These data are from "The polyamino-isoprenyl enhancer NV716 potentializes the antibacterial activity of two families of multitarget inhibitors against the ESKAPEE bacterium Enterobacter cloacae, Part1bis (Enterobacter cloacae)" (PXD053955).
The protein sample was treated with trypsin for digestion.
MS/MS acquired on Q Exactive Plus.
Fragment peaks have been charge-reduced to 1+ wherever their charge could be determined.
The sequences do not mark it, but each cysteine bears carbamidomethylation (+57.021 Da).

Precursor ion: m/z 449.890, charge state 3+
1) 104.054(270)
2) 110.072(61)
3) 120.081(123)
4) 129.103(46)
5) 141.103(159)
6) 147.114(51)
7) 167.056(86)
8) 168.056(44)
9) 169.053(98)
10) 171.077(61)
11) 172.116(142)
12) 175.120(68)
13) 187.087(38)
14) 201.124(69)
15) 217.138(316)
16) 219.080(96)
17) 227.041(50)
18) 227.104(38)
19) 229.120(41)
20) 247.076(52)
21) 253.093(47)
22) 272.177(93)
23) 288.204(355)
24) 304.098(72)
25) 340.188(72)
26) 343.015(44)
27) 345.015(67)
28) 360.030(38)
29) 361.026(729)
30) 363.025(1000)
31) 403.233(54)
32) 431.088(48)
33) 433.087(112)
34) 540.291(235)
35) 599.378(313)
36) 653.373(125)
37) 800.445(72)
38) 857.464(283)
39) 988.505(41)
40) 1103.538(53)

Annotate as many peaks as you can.
175.120 y1 +R, 288.204 y2 +I, 403.233 y3 +D, 540.291 y4 +H, 653.373 y5 +I, 800.445 y6 +F, 857.464 y7 +G, 988.505 y8 +M, 1103.538 y9 +D, 217.138 a2, 304.098 int DMG, 104.054 Imm-M, 110.072 Imm-H, 120.081 Imm-F

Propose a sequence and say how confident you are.
MLDMGFIHDIR
Conf.: 0.99

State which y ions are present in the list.
y1, y2, y3, y4, y5, y6, y7, y8 and y9.

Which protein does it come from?
ATP-dependent RNA helicase RhlE (rhlE, A0A144D0W6), residues 161 to 171; number of other genes with the same peptide: 1.

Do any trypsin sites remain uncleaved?
Zero missed sites.